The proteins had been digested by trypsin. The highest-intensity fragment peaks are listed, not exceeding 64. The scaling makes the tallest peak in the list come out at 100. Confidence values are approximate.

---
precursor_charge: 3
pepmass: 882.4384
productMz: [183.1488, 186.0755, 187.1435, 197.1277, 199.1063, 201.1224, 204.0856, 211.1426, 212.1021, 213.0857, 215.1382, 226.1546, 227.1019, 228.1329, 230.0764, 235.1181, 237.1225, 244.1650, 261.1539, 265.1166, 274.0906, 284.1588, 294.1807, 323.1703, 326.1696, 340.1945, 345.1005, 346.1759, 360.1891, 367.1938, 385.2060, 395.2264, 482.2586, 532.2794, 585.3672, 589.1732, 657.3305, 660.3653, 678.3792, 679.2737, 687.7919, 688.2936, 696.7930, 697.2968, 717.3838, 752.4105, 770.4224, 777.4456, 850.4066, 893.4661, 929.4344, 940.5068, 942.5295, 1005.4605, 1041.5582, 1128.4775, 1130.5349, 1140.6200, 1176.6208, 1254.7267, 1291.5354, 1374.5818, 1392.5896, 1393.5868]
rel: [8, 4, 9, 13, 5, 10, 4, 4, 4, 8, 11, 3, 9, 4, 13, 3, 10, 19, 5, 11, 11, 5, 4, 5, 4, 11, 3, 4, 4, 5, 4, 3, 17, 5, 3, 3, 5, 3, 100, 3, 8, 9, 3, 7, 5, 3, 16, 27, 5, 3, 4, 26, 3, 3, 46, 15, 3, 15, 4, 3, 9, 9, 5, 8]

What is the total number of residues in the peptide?
The peptide has 23 residues.

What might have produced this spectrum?
NDDEDSPNKLYTLVTYVPVSTFK
Certainty: 0.99

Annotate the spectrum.
678.3792 y6, 1041.5582 y9, 777.4456 y7, 940.5068 y8, 482.2586 y4, 1140.6200 y10, 1128.4775 b10, 197.1277 internal VP, 230.0764 b2, 340.1945 internal PNK, 215.1382 internal TL, 265.1166 internal YT, 201.1224 internal VT, 237.1225 internal YT-CO, 688.2936 b12-NH3++, 187.1435 internal TL-CO, 1374.5818 b12-H2O, 1291.5354 b11, 687.7919 b12-H2O++, 1393.5868 b12 13C, 284.1588 internal PVS, 1392.5896 b12, 294.1807 y2, 212.1021 internal PN, 360.1891 internal YVP, 385.2060 internal PVST, 345.1005 b3, 696.7930 b12++, 660.3653 y6-H2O, 395.2264 y3, 589.1732 b5

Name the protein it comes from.
Large ribosomal subunit protein eL31 (RpL31, Q9GN74, Aedes aegypti), residues 90 to 112.

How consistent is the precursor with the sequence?
The mass error is +1.0 ppm, as the calculated m/z is 882.4376.

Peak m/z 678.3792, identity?
The signal at m/z 678.3792 is annotated y6: the last 6 residues (PVSTFK), charge 1+.

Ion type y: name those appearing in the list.
y2, y3, y4, y6, y7, y8, y9 and y10.